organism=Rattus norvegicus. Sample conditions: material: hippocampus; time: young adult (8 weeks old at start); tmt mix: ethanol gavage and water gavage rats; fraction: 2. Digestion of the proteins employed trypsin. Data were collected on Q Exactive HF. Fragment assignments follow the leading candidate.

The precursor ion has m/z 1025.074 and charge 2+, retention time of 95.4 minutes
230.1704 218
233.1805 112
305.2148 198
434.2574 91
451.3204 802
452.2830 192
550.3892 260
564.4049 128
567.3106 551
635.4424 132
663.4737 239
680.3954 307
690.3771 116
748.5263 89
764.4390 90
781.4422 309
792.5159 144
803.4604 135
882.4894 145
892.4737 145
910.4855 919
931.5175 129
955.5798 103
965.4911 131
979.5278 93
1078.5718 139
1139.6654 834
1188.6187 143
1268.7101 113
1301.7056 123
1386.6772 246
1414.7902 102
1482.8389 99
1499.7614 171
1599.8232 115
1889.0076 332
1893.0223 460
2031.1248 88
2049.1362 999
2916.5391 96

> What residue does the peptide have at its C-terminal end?
K (lysine).

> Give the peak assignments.
y1: 451.3204
y2: 550.3892
y3: 663.4737
y4: 792.5159
y5: 955.5798
y7: 1139.6654
y8: 1268.7101
y10: 1482.8389
b1: 452.2830
b2: 567.3106
b3: 680.3954
b4: 781.4422
b5: 910.4855
b9: 1386.6772
b10: 1499.7614
b5-H2O: 892.4737
a5: 882.4894
parent: 2049.1362
tag ion: 305.2148

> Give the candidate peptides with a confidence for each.
[TMTpro]-FDLTEPSYELVK[TMTpro]
Assignment confidence: 0.99

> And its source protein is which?
Teneurin transmembrane protein 3 (Tenm3, A0ABK0M886), residues 2450 to 2461.

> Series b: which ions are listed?
b1, b2, b3, b4, b5, b9 and b10.

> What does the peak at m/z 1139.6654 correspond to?
The peak at m/z 1139.6654 is assigned to y7, which represents the last 7 residues (PSYELVK), charge 1+.